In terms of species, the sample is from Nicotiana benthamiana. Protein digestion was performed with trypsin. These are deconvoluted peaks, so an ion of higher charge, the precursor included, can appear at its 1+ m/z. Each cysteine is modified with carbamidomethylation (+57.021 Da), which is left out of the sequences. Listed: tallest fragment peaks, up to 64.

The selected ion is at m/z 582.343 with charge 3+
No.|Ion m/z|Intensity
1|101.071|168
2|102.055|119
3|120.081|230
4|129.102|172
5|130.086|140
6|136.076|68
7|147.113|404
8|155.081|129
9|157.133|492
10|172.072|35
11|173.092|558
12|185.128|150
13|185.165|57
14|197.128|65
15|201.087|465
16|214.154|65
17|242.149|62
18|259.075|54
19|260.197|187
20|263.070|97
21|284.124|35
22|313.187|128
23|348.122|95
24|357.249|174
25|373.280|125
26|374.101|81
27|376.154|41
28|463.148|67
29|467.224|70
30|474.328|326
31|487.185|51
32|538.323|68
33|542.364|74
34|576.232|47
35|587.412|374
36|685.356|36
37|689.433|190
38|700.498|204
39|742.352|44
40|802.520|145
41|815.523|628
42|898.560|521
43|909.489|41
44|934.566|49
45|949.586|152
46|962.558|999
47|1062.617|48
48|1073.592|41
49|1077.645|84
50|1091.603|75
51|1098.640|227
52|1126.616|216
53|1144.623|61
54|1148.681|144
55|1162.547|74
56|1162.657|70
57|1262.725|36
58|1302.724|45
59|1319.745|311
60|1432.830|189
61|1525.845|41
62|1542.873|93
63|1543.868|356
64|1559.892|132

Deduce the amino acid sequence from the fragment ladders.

Precursor neutral mass is 1744.007 Da (m/z 582.343, charge state 3+).

For the y series, read from the C-terminus and start from water plus a proton (19.018):
y1 147.113: +128.095 = K
y2 260.197: +113.084 = L/I
y3 357.249: +97.052 = P
y5 542.364: +185.115 = a gap, perhaps G + K
y6 689.433: +147.069 = F
y7 802.520: +113.087 = L/I
y8 949.586: +147.066 = F
y9 1077.645: +128.059 = Q
y10 1148.681: +71.036 = A
y11 1262.725: +114.044 = N
y12 1319.745: +57.020 = G
y13 1432.830: +113.085 = L/I
Mass difference, last y ion to MH+: 312.18 = possibly R + R

b series, N-terminal residue first, counted from a proton (1.007):
b2 185.128: +184.121 = a gap, perhaps A + L/I
b3 313.187: +128.059 = Q

What the steps support is (184.121 Da)QLGNAQFLF(185.115 Da)PLK; they leave the rest open. Each L may be isoleucine.

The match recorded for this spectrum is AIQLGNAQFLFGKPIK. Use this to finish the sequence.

AI accounts for the 184.121 gap (calc. 184.121).
GK accounts for the 185.115 gap (calc. 185.116).
Calculated mass 1744.004 Da; observed 1744.007 Da.

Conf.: high, 99%
Assignments: 157.133 is a2, 147.113 is y1, 1543.868 is y14-NH3, 1319.745 is y12, 120.081 is Imm-F, 689.433 is y6, 1432.830 is y13, 260.197 is y2, 357.249 is y3, 129.102 is y1-H2O, 101.071 is Imm-Q, 949.586 is y8, 185.128 is b2, 802.520 is y7, 1148.681 is y10, 130.086 is y1-NH3, 313.187 is b3, 1077.645 is y9, 542.364 is y5, 1302.724 is y12-NH3, 1262.725 is y11